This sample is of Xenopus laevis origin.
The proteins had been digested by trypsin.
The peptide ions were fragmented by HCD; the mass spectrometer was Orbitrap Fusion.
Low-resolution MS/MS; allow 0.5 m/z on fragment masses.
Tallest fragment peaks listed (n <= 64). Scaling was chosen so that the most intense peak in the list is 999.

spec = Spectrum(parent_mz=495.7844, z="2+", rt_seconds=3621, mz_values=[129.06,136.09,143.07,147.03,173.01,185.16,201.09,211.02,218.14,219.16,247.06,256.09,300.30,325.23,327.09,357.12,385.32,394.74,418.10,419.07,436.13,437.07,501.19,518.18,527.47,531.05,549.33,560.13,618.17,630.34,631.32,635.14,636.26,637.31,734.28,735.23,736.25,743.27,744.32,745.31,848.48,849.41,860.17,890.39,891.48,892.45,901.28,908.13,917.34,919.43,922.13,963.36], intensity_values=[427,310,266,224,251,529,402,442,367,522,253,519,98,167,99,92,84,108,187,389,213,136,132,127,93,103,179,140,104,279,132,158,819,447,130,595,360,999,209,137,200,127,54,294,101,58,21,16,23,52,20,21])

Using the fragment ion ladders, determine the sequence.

The precursor is at m/z 495.7844, its charge is 2+, and its neutral mass is 989.554 Da.

y series, reading in from the C-terminus, initial value water plus a proton (19.018):
y1 147.03: +128.01 = K/Q
y2 218.14: +71.11 = A
y 436.13: +217.99 = a gap that may be A + F, or A + M(+15.99), or C + D, or M + S (this step gives no order)
y 549.33: +113.20 = L/I
y 636.26: +86.93 = S
y 735.23: +98.97 = V
y 848.48: +113.25 = L/I
y 919.43: +70.95 = A
From the last y ion to the whole peptide (MH+): 71.13 = A

b ladder, starting at 1.007 for a proton, read from the N-terminus:
b2 143.07: +142.06 = a gap consistent with A + A
b3 256.09: +113.02 = L/I

What the steps support is AALVSL[gap 217.99]A(K/Q); they leave the rest open. I and L are not distinguished.

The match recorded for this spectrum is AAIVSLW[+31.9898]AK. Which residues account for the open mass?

The gap of 217.99 is W[+31.9898], calculated 218.069.
Its calculated mass is 989.555 Da, and the precursor gives 989.554.

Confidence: probable
Annotated peaks: 129.06 y1-H2O | 143.07 b2 | 147.03 y1 | 201.09 y2-NH3 | 218.14 y2 | 256.09 b3 | 418.10 y3-H2O | 436.13 y3 | 549.33 y4 | 636.26 y5 | 637.31 y5 isotope | 735.23 y6 | 736.25 y6 isotope | 848.48 y7 | 849.41 y7 isotope | 919.43 y8